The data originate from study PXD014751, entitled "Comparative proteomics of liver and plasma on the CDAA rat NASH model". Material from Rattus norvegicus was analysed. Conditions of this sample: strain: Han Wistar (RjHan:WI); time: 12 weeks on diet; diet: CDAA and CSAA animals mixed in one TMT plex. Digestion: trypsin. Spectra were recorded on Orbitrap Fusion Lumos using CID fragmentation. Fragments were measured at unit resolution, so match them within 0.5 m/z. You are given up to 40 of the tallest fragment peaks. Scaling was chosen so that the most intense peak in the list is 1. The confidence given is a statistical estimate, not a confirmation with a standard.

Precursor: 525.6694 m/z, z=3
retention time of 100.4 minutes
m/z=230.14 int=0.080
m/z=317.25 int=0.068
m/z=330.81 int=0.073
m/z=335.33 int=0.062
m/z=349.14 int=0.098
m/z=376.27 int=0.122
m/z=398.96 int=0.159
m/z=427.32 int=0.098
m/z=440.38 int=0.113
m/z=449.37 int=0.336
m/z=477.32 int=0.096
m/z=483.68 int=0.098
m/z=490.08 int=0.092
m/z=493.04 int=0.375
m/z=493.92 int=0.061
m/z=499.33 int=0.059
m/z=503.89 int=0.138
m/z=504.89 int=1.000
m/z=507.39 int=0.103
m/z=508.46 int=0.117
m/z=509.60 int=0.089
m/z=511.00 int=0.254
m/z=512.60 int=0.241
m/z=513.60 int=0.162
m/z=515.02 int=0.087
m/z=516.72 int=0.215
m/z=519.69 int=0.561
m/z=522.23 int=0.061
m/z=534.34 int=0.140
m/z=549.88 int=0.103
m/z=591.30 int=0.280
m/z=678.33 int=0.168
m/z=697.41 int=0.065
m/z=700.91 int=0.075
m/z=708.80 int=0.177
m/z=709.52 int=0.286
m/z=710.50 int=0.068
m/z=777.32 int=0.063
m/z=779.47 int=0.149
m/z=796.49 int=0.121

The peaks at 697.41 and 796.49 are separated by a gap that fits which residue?
Gap: 99.08 | Match: valine (V) | Residue mass: 99.07

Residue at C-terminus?
The residue is lysine (K).

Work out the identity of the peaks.
519.69 -> precursor-H2O^3; 493.04 -> b7^2; 449.37 -> b6^2; 591.30 -> y4; 678.33 -> y5; 398.96 -> b5^2; 779.47 -> y6; 534.34 -> y3; 376.27 -> y1; 796.49 -> b5; 549.88 -> b9^2; 349.14 -> b4^2; 477.32 -> y2; 330.81 -> y5-H2O^2; 697.41 -> b4

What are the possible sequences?
[TMT6plex]-RVVLVTSGGTK[TMT6plex] (99%)